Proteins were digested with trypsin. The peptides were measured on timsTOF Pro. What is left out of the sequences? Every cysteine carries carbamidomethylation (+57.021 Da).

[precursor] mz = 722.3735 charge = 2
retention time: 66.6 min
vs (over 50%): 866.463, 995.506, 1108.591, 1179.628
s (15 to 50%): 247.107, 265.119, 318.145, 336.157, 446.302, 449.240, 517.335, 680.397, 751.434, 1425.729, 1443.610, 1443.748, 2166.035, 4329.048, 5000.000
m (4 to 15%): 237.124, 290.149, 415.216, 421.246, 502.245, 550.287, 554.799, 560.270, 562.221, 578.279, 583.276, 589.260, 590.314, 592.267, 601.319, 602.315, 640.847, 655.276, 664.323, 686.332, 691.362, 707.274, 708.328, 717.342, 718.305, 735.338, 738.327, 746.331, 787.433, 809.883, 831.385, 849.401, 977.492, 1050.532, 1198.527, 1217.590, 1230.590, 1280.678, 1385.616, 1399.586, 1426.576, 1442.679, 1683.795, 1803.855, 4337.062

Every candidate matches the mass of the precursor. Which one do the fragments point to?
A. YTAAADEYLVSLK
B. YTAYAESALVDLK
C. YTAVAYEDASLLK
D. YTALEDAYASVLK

YTALEDAYASVLK (D). b and y ion matches: 9 for A, 8 for B, 8 for C and 16 for D.

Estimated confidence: 99%
Peak annotations:
  446.302 y4
  517.335 y5
  680.397 y6
  751.434 y7
  866.463 y8
  995.506 y9
  1108.591 y10
  554.799 y10(2+)
  1179.628 y11
  590.314 y11(2+)
  1280.678 y12
  640.847 y12(2+)
  265.119 b2
  336.157 b3
  449.240 b4
  578.279 b5
  977.492 y9-18
  247.107 b2-18
  318.145 b3-18
  560.270 b5-18
  746.331 b7-18
  237.124 a2
  421.246 a4
  550.287 a5
  1443.748 precursor
  415.216 int. TALE